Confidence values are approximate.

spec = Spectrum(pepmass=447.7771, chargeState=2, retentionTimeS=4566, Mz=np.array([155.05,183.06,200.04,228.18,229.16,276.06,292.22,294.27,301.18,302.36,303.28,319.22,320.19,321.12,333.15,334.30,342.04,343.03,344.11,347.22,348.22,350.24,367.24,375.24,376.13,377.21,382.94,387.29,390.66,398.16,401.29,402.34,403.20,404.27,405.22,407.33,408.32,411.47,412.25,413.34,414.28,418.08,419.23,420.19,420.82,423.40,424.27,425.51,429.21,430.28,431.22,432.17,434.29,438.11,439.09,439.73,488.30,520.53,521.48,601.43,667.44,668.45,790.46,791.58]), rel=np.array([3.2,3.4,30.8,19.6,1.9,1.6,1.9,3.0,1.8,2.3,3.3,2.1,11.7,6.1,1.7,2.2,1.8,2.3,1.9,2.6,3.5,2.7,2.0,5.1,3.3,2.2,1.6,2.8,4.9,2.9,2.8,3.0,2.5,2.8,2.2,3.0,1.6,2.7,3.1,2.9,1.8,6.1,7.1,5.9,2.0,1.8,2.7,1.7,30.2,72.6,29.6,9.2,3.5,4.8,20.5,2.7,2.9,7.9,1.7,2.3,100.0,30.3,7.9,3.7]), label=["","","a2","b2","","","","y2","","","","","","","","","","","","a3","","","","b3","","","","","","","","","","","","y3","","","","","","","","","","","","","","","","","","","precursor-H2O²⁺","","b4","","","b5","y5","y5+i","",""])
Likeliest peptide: NIFILFK (confidence 90%)
Elemental formula: C46H71N9O9; Calculated monoisotopic mass: 893.5375 Da; Intensity explained: 42%; Cleavages seen: 4 of 6; Precursor neutral mass: 893.540 Da; Residues whose order the peaks leave open: N1-I2, F6-K7

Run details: This one is from Clostridioides difficile 050-P50-2011. Sample details: material: cells (cytoplasmic proteome); genotype: wild type; treatment: high iron; dose: 15 µM iron; time: exponential growth phase; medium: Clostridium difficile minimal medium (CDMM). Protein cleavage by trypsin. Measured on LTQ Orbitrap Elite (CID). Low-resolution MS/MS; allow 0.5 m/z on fragment masses.